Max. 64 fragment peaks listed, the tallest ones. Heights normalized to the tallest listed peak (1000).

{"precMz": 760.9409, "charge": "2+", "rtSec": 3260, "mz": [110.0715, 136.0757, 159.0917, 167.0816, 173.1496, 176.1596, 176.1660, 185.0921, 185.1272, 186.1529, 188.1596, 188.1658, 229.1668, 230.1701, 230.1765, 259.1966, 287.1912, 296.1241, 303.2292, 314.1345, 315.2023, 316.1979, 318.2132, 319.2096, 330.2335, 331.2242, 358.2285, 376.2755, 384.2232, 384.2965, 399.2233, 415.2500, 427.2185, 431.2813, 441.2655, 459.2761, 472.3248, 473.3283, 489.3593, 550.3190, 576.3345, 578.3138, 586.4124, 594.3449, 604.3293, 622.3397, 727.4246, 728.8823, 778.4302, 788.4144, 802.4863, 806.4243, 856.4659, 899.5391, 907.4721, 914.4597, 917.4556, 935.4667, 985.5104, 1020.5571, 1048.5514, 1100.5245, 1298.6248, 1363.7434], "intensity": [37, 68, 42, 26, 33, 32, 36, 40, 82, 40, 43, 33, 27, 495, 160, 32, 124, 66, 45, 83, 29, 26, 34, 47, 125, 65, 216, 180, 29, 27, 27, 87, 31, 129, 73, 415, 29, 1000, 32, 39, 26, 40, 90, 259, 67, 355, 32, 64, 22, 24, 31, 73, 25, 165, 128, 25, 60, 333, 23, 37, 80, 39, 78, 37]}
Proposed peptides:
* [TMT6plex]-GATYPSEIPK[TMT6plex]: 99%
Formula: C64[13C]8H115N13[15N]2O20
Precursor mass error: +1.4 ppm
Matched intensity: 77%
Bonds covered: 9 of 9
From protein: LIM domain only protein 7 (LMO7, Q8WWI1)
Protein positions: 835-844
Species: Homo sapiens
Assigned peaks: immonium Y 136.0757 | PS-H2O internal 167.0816 | PS internal 185.0921 | intact tag 230.1701 | a1 259.1966 | b1 287.1912 | PSE-H2O internal 296.1241 | PSE internal 314.1345 | a2 330.2335 | b2 358.2285 | y1 376.2755 | PSEI internal 427.2185 | a3 431.2813 | b3-H2O 441.2655 | b3 459.2761 | y2 473.3283 | y3 586.4124 | a4 594.3449 | b4-H2O 604.3293 | b4 622.3397 | a6 778.4302 | b6-H2O 788.4144 | y5 802.4863 | b6 806.4243 | y6 899.5391 | a7 907.4721 | b7-H2O 917.4556 | b7 935.4667 | a8 1020.5571 | b8 1048.5514

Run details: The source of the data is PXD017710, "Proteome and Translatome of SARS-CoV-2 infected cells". The sample was sourced from Homo sapiens. Sample conditions: run type: fraction series; material: cells; fraction: 3. Proteolysis: trypsin. The instrument in this experiment was Q Exactive HF; ions were fragmented by HCD.